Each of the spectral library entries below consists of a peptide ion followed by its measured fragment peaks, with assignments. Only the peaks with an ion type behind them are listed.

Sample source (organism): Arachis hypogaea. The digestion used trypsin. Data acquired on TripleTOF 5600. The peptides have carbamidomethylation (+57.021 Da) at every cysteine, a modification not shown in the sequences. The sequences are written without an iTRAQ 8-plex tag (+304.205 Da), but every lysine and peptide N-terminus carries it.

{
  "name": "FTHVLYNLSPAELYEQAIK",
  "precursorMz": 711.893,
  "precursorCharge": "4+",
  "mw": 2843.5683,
  "m_z": [451.3149, 690.3931, 564.3939, 298.1355, 1179.6383, 789.4506, 902.5303, 635.4419, 690.3789, 1292.7394, 1676.9135, 1065.5865, 535.3209, 1361.7694, 553.3262, 1789.9828, 892.5431, 1547.8754, 1037.5969, 874.5444, 391.1959, 385.1683, 838.9391, 662.3892, 293.1124],
  "I": [100, 74, 68, 54, 54, 44, 39, 34, 32, 29, 19, 17, 17, 15, 14, 13, 11, 11, 10, 10, 10, 9, 9, 8, 8],
  "ann": ["y1", "b3", "y2", "internal-PAE", "b7", "b4", "b5", "y3", "b9++", "b8", "b12", "b6", "b2-H2O", "b9-H2O", "b2", "b13", "y5", "b11", "y6-H2O", "y5-H2O", "internal-LYN", "internal-SPAE", "b12++", "a3", "internal-YE"]
}
Assignment confidence: 99%

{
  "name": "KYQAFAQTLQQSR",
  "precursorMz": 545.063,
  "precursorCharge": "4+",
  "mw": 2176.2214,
  "m_z": [1028.6323, 518.2697, 737.5021, 1099.6667, 900.5665, 732.4046, 631.3525, 136.0732, 175.1160, 501.2450, 623.8736, 1000.6341, 305.2114, 872.5694, 390.2021, 262.1493, 158.0895, 245.1233, 860.4609, 373.1798, 1445.8395, 1317.7770, 500.2614, 200.1024, 292.1260, 931.4855],
  "I": [100, 89, 84, 69, 57, 45, 42, 38, 28, 27, 24, 23, 21, 20, 19, 19, 17, 15, 12, 12, 11, 10, 9, 9, 8, 7],
  "ann": ["b3", "y4", "b1", "b4", "b2", "y6", "y5", "imm(Y)", "y1", "y4-NH3", "b5++", "a3", "whole tag", "a2", "y3", "y2", "y1-NH3", "y2-NH3", "y7", "y3-NH3", "b7", "b6", "y4-H2O", "internal-QA", "internal-YQ", "y8"]
}
Assignment confidence: 99%